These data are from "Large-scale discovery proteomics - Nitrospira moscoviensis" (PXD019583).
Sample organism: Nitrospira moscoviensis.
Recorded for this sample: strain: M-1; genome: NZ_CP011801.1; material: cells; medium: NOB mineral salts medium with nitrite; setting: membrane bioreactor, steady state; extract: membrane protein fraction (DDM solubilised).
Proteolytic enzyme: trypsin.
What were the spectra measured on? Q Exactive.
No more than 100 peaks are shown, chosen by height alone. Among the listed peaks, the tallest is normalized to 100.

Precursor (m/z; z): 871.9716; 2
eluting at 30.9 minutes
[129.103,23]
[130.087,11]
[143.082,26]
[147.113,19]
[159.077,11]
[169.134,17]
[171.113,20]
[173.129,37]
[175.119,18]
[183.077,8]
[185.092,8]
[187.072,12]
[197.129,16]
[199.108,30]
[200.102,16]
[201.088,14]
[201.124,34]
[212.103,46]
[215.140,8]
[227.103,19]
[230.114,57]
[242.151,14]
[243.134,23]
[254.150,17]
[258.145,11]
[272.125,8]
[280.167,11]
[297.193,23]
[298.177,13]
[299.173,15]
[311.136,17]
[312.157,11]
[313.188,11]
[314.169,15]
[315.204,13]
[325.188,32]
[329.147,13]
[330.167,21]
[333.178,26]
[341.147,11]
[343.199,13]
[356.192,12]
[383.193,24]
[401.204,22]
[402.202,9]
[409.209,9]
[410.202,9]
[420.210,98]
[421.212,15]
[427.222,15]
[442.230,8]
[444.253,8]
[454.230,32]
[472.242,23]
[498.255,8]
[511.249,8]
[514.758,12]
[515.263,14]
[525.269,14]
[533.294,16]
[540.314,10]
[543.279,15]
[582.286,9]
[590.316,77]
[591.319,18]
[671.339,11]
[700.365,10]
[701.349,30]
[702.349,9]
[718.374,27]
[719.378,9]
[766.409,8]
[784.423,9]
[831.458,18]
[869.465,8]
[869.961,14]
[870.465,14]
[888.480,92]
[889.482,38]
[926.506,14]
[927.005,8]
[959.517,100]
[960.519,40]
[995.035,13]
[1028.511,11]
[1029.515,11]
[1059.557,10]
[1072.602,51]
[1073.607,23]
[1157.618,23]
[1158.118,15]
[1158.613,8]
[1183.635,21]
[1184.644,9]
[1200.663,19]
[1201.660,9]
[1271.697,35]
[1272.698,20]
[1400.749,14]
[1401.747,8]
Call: AASLEAQLAGLQGISGEK [high, 99%]
Modified residues: none | Formula: C74H127N21O27 | Error: +4.4 ppm | Matched intensity: 77% | Bonds covered: 15 of 17 | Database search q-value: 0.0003 | Source protein: Putative Outer membrane protein, OmpA/MotB family (NITMOv2_0198, A0A0K2G6R5) | Position in protein: 210-227 | Measured neutral mass: 1741.929 Da | Order not fixed by the main ion series: G16-E17
What each peak is:
y1 147.113
y3 333.178
y4 420.210
y5 533.294
y6 590.316
y7 718.374
y8 831.458
y9 888.480
y10 959.517
y11 1072.602
y12 1200.663
y13 1271.697
y14 1400.749
b2 143.082
b3 230.114
b4 343.199
b5 472.242
b6 543.279
b7 671.339
b8 784.423
y1-H2O 129.103
y1-NH3 130.087
y2-H2O 258.145
y4-H2O 402.202
y7-H2O 700.365
y7-NH3 701.349
y12-NH3 1183.635
b3-H2O 212.103
b4-H2O 325.188
b5-H2O 454.230
b6-H2O 525.269
b8-H2O 766.409
a4 315.204
internal AS 159.077
internal GL 171.113
internal SL-CO 173.129
internal EA-H2O 183.077
internal GE 187.072
internal AQ 200.102
internal EA 201.088
internal SL 201.124
internal LE-CO 215.140
internal QL 242.151
internal LE 243.134
internal GLQ 299.173
internal EAQ-H2O 311.136
internal SLE-H2O 312.157
internal AQL 313.188
internal LEA 314.169
internal EAQ 329.147
internal SLE 330.167
internal GLQG 356.192
internal ASLE 401.204
internal LEAQ 442.230
y4 13C 421.212
y6 13C 591.319
y7-NH3 13C 702.349
y7 13C 719.378
y9 13C 889.482
y10 13C 960.519
y11 13C 1073.607
y12-NH3 13C 1184.644
y12 13C 1201.660
y13 13C 1272.698
y14 13C 1401.747